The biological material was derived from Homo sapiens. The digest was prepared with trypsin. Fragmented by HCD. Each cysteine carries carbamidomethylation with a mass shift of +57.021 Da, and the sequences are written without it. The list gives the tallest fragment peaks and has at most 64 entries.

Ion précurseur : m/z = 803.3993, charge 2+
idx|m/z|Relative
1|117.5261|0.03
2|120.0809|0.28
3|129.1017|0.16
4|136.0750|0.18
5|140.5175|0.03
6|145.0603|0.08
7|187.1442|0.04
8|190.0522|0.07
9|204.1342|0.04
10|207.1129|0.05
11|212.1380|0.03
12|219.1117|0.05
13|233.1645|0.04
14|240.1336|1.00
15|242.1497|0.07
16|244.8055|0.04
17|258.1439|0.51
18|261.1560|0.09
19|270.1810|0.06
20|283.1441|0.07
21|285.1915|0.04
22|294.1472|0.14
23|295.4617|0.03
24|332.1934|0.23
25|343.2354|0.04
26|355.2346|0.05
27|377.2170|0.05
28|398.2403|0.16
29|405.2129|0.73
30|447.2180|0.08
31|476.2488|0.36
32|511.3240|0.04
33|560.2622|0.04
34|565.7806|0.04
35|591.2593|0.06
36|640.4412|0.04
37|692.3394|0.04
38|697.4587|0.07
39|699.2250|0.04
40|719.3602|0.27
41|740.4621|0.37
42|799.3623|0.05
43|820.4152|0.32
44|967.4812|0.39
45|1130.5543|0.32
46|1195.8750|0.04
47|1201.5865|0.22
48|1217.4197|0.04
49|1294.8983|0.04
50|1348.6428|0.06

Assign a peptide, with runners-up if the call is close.
(+43.01)-TIFAYFTGSKDAGGK
Confidence: 0.99
Other candidates: nothing close

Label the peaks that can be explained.
120.0809 imm. F | 129.1017 y1-H2O | 136.0750 imm. Y | 145.0603 b1 | 204.1342 y2 | 219.1117 internal FA | 240.1336 b2-H2O | 258.1439 b2 | 261.1560 y3 | 332.1934 y4 | 377.2170 a3 | 405.2129 b3 | 447.2180 y5 | 476.2488 b4 | 565.7806 y11++ | 719.3602 y8 | 820.4152 y9 | 967.4812 y10 | 1130.5543 y11 | 1201.5865 y12 | 1348.6428 y13

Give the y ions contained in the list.
y2, y3, y4, y5, y8, y9, y10, y11, y12 and y13.